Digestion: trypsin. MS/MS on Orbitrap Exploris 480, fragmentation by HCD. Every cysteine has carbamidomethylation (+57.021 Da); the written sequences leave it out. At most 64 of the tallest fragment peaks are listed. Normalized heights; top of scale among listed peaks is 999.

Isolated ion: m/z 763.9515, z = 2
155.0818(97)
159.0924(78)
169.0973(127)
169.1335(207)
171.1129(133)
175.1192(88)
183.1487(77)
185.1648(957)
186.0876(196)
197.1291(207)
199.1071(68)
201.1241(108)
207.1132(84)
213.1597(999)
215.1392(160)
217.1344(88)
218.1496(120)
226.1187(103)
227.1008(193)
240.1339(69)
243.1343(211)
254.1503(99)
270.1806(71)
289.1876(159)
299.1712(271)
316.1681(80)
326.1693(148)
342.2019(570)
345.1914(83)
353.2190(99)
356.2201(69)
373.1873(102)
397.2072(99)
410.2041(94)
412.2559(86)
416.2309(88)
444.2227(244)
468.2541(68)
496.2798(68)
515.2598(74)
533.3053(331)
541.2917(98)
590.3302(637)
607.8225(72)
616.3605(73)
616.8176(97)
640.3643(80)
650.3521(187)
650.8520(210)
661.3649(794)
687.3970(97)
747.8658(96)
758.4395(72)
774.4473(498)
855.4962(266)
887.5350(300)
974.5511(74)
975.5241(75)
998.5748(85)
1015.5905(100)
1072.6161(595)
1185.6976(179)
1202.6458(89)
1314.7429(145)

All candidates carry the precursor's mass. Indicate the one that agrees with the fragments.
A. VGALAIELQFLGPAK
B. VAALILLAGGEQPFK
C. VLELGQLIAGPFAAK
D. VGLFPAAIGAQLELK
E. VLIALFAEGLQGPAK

C: VLELGQLIAGPFAAK.

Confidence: 99%
Fragment ions: 218.1496 y2, 289.1876 y3, 533.3053 y5, 590.3302 y6, 661.3649 y7, 774.4473 y8, 887.5350 y9, 1015.5905 y10, 1072.6161 y11, 1185.6976 y12, 1314.7429 y13, 213.1597 b2, 342.2019 b3, 640.3643 b6, 201.1241 y2-NH3, 998.5748 y10-NH3, 185.1648 a2, 155.0818 int. GP, 171.1129 int. LG, 186.0876 int. GQ, 215.1392 int. LE-CO, 226.1187 int. AGP, 243.1343 int. LE, 299.1712 int. LGQ, 356.2201 int. LEL, 373.1873 int. AGPF, 412.2559 int. LGQL